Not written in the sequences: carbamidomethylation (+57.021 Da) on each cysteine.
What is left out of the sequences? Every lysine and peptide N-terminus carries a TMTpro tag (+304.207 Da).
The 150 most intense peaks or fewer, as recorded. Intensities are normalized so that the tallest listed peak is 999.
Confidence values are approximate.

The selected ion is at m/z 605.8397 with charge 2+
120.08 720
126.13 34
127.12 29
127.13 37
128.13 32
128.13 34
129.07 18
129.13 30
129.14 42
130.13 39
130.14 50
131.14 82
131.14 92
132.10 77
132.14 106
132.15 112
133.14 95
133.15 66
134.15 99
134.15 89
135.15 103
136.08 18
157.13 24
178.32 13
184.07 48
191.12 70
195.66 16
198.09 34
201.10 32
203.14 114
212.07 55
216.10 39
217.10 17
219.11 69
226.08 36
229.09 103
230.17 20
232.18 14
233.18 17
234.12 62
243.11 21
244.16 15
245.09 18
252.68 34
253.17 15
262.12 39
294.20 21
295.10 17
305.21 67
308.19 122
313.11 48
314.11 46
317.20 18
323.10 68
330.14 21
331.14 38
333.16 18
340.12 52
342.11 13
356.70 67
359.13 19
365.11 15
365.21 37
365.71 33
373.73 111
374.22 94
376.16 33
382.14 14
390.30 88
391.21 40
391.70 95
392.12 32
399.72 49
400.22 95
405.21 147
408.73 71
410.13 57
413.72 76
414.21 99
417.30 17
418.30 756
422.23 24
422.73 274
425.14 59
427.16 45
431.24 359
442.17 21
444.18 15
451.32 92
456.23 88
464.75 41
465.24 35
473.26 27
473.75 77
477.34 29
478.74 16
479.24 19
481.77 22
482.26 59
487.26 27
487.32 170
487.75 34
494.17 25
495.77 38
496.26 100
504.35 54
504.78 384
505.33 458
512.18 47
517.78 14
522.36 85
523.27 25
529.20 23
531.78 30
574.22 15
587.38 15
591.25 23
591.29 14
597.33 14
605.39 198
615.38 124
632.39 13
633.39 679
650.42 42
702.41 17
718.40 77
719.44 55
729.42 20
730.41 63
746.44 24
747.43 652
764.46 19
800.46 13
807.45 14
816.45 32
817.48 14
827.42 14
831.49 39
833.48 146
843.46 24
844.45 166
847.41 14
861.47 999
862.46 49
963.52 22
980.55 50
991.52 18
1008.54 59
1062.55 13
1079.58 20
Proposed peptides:
#1 LSQNNFAL: confident
Modifications: only the fixed ones
Molecular formula: C48[13C]7H88N12[15N]2O16
Error: -2.5 ppm
Share of listed intensity explained: 60%
From protein: Non-selective voltage-gated ion channel VDAC3 (VDAC3, Q9Y277)
Organism: Homo sapiens
Order not shown by the fragments: none
Fragment matches:
- 120.08: imm F
- 126.13: tag reporter
- 127.12: tag reporter
- 127.13: tag reporter
- 128.13: tag reporter
- 128.13: tag reporter
- 129.13: tag reporter
- 129.14: tag reporter
- 130.13: tag reporter
- 130.14: tag reporter
- 131.14: tag reporter
- 131.14: tag reporter
- 132.14: tag reporter
- 132.15: tag reporter
- 133.14: tag reporter
- 133.15: tag reporter
- 134.15: tag reporter
- 134.15: tag reporter
- 135.15: tag reporter
- 191.12: FA-CO internal
- 198.09: SQ-H2O internal
- 201.10: NN-CO internal
- 203.14: y2
- 216.10: SQ internal
- 219.11: FA internal
- 229.09: NN internal
- 234.12: NF-CO internal
- 243.11: QN internal
- 262.12: NF internal
- 305.21: intact tag
- 330.14: SQN internal
- 333.16: NFA internal
- 376.16: NNF internal
- 390.30: a1
- 418.30: b1
- 444.18: SQNN internal
- 477.34: a2
- 487.32: b2-H2O
- 505.33: b2
- 597.33: prec-NH3^2+
- 615.38: b3-H2O
- 633.39: b3
- 719.44: a4
- 729.42: b4-H2O
- 730.41: b4-NH3
- 747.43: b4
- 833.48: a5
- 843.46: b5-H2O
- 844.45: b5-NH3
- 861.47: b5
- 980.55: a6
- 991.52: b6-NH3
- 1008.54: b6
- 1062.55: b7-NH3
- 1079.58: b7

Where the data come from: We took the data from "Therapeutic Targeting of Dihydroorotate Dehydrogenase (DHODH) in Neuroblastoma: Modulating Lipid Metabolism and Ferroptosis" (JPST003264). The analysed material came from Homo sapiens. The sample: strain: SK-N-BE(2)C; material: cells; medium: DMEM with 10% fetal bovine serum; mixed conditions: Regorafenib vs DMSO vehicle, DHODH shRNA knockdown vs LacZ control; fraction: fraction 7. Enzyme used for proteolysis: trypsin. For these measurements the instrument was Orbitrap Fusion Lumos and fragmentation was done by HCD.